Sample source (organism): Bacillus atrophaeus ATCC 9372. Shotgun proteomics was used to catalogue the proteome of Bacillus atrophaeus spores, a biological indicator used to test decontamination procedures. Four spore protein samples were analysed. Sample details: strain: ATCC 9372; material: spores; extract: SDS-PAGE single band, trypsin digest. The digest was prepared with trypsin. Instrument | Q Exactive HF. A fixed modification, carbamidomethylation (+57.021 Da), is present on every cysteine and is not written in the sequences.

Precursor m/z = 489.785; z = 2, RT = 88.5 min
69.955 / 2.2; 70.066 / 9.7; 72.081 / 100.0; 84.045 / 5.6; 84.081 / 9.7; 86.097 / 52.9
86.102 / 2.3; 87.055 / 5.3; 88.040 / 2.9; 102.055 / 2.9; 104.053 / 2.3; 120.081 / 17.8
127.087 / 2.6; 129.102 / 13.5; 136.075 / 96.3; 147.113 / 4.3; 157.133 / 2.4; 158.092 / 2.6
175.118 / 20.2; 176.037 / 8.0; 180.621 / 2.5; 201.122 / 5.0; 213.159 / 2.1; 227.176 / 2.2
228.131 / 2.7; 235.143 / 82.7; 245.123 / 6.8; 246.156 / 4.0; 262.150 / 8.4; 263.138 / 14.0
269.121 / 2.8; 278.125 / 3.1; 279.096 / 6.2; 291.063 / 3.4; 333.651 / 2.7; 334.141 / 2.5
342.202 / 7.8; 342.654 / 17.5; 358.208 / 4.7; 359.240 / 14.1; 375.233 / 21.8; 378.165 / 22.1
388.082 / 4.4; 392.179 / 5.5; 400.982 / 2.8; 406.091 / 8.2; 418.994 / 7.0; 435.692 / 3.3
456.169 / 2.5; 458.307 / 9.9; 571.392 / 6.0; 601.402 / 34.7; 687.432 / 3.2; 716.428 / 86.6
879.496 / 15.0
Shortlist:
#1 VYDLLLSR	confident
Formula: C45H75N11O13
Calculated mass: 977.5546 Da
Backbone bonds with an ion: 6 of 7
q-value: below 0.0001
Protein's organism: Bacillus atrophaeus
Measured neutral mass: 977.555 Da
Labelled peaks: V immonium (72.081), L/I immonium (86.097), D immonium (88.040), Y immonium (136.075), y1-NH3 (158.092), y1 (175.118), int LS (201.122), int LL (227.176), a2 (235.143), y2-NH3 (245.123), y2 (262.150), b2 (263.138), int YD (279.096), int DLL (342.202), y3-NH3 (358.208), y3 (375.233), b3 (378.165), int YDL (392.179), y5 (601.402), y6 (716.428), y7 (879.496)